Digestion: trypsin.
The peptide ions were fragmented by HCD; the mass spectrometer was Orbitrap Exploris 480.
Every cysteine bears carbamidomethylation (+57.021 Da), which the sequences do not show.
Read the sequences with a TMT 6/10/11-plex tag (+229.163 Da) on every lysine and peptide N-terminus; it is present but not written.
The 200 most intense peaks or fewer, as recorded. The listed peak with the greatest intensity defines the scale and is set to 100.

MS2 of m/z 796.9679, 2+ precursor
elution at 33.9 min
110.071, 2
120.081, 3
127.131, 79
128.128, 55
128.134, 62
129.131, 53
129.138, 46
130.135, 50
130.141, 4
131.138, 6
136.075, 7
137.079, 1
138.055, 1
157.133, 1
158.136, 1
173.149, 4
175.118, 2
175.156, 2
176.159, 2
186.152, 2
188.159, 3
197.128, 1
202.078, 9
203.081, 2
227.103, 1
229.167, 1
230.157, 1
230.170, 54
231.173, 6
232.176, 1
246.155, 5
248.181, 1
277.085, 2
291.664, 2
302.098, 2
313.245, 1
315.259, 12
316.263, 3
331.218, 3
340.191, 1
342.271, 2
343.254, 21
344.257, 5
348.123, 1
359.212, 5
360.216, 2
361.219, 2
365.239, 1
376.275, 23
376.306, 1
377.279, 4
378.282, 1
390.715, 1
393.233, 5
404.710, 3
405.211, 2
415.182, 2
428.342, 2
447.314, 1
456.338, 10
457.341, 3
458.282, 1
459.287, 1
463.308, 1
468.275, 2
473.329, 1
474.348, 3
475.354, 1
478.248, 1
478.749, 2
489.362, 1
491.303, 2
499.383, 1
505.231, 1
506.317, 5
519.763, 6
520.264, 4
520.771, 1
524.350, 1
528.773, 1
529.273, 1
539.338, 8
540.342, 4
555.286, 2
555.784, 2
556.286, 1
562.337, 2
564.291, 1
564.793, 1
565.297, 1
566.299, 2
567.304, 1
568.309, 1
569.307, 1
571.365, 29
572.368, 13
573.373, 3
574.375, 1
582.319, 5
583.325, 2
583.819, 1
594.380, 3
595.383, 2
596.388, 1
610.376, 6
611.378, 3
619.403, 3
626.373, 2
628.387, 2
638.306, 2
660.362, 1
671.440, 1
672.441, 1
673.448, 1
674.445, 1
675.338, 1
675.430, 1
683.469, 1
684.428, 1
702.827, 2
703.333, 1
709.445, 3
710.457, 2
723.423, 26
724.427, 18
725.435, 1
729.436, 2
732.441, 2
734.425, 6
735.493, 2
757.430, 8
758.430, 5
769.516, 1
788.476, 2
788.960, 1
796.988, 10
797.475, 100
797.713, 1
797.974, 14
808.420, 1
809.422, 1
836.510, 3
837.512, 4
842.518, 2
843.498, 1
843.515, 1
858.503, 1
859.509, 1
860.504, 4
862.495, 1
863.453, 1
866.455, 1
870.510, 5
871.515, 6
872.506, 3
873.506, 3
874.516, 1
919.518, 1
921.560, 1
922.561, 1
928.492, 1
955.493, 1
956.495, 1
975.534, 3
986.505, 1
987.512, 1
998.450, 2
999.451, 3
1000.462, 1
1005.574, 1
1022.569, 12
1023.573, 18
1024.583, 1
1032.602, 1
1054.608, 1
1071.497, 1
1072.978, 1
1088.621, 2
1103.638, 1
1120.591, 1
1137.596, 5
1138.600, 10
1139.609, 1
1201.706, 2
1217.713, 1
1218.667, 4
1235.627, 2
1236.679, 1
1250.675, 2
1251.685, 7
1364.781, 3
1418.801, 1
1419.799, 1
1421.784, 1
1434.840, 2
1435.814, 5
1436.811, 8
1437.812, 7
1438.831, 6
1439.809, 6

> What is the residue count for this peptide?
Peptide length = 10 residues.

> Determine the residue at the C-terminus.
Lysine (K).

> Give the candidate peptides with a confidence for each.
1. IIN(deam)GEIPSYK (confidence 99%)

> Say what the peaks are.
127.131 = tag reporter; 128.128 = tag reporter; 128.134 = tag reporter; 129.131 = tag reporter; 129.138 = tag reporter; 130.135 = tag reporter; 130.141 = tag reporter; 131.138 = tag reporter; 136.075 = imm(Y); 137.079 = imm(Y) isotope; 230.170 = cleaved tag; 231.173 = cleaved tag isotope; 232.176 = cleaved tag 2nd isotope; 302.098 = int. N(deam)GE; 315.259 = a1; 316.263 = a1 isotope; 343.254 = b1; 344.257 = b1 isotope; 376.275 = y1; 377.279 = y1 isotope; 378.282 = y1 2nd isotope; 415.182 = int. IN(deam)GE; 428.342 = a2; 456.338 = b2; 457.341 = b2 isotope; 539.338 = y2; 540.342 = y2 isotope; 569.307 = y8++; 571.365 = b3; 572.368 = b3 isotope; 573.373 = b3 2nd isotope; 574.375 = b3 3rd isotope; 610.376 = b4-H2O; 611.378 = b4-H2O isotope; 626.373 = y3; 628.387 = b4; 723.423 = y4; 724.427 = y4 isotope; 725.435 = y4 2nd isotope; 729.436 = a5; 757.430 = b5; 758.430 = b5 isotope; 836.510 = y5; 842.518 = a6; 843.515 = a6 isotope; 870.510 = b6; 871.515 = b6 isotope; 1022.569 = y7; 1137.596 = y8; 1250.675 = y9

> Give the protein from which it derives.
HIT family protein (EU348_20200, A0A411DSL3, Chryseobacterium indologenes), residues 8 to 17 (shared; other genes: 3).

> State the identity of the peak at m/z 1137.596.
That peak, m/z 1137.596, is y8: the last 8 residues (NGEIPSYK), charge 1+.

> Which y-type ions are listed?
y1, y2, y3, y4, y5, y7, y8 and y9.

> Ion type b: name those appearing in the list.
b1, b2, b3, b4, b5 and b6.